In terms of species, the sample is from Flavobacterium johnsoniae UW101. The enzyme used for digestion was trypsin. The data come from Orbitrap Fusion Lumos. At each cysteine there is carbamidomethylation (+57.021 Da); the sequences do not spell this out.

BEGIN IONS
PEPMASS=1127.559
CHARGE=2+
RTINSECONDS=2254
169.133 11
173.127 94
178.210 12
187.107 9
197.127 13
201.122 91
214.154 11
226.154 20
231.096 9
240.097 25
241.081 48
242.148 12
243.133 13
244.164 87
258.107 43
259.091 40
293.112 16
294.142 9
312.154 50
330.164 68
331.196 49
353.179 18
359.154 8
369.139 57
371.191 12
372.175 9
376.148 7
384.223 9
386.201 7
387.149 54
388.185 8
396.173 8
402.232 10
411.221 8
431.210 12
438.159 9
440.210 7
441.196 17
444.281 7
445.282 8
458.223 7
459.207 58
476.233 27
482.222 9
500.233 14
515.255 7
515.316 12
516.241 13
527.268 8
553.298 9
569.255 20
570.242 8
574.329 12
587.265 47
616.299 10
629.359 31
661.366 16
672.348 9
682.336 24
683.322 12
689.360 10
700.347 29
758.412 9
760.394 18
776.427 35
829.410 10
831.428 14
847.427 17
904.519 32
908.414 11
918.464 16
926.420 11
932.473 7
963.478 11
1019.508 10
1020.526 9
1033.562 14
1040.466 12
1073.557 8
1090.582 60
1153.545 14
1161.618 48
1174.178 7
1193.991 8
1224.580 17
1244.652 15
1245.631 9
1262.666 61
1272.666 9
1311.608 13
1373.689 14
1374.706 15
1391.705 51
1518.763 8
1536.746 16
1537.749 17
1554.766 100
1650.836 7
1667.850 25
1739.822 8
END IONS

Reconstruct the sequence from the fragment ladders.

The precursor sits at m/z 1127.559 with charge 2+, so the neutral mass is 2253.103 Da.

From the C-terminus, the y series, with water plus one proton (19.018) as its origin:
y2 244.164: +225.146 = a gap consistent with K + P
y3 331.196: +87.032 = S
y4 402.232: +71.036 = A
y5 515.316: +113.084 = L/I
y6 629.359: +114.043 = N
y7 776.427: +147.068 = F
y8 904.519: +128.092 = K
y9 1033.562: +129.043 = E
y10 1090.582: +57.020 = G
y11 1161.618: +71.036 = A
y12 1262.666: +101.048 = T
y13 1391.705: +129.039 = E
y14 1554.766: +163.061 = Y
y15 1667.850: +113.084 = L/I
From: last y ion; to: whole peptide (MH+); difference: 586.26 = a gap, not read here

b ions: N-terminus first, starting mass one proton (1.007):
b2 201.122: +200.115 = a gap consistent with L/I + S, or T + V
b3 330.164: +129.042 = E
b4 459.207: +129.043 = E
b5 587.265: +128.058 = Q
b6 700.347: +113.082 = L/I

Putting the steps together: <200.115>EEQLYETAGEKFNLAS<225.146>. This is not a full sequence. L stands for leucine or isoleucine, which have the same mass.

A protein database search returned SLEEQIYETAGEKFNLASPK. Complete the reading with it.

200.115 = SL (calculated 200.116)
225.146 = PK (calculated 225.148)
Peptide mass: 2253.116 Da (calculated).

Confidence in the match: 99%
Identified fragments: a2 = 173.127, b2 = 201.122, QI-CO internal = 214.154, y2-H2O = 226.154, ET internal = 231.096, EQ-H2O internal = 240.097, EE-H2O internal = 241.081, QI internal = 242.148, LE internal = 243.133, y2 = 244.164, EQ internal = 258.107, EE internal = 259.091, YE internal = 293.112, b3-H2O = 312.154, b3 = 330.164, y3 = 331.196, EQI-H2O internal = 353.179, ETAG internal = 359.154, EEQ-H2O internal = 369.139, EQI internal = 371.191, LEE internal = 372.175, y4-H2O = 384.223, AGEK internal = 386.201, EEQ internal = 387.149, y4 = 402.232, a4 = 431.210, b4-H2O = 441.196, b4 = 459.207, LEEQ internal = 500.233, y5 = 515.316, b5-H2O = 569.255, b5-NH3 = 570.242, b5 = 587.265, y6 = 629.359, a6 = 672.348, b6-H2O = 682.336, b6-NH3 = 683.322, b6 = 700.347, y7-H2O = 758.412, y7 = 776.427, y8 = 904.519, y9 = 1033.562, y10-NH3 = 1073.557, y10 = 1090.582, y11 = 1161.618, y12-H2O = 1244.652, y12-NH3 = 1245.631, y12 = 1262.666, y13-H2O = 1373.689, y13 = 1391.705, y14-NH3 = 1537.749, y14 = 1554.766, y15-NH3 = 1650.836, y15 = 1667.850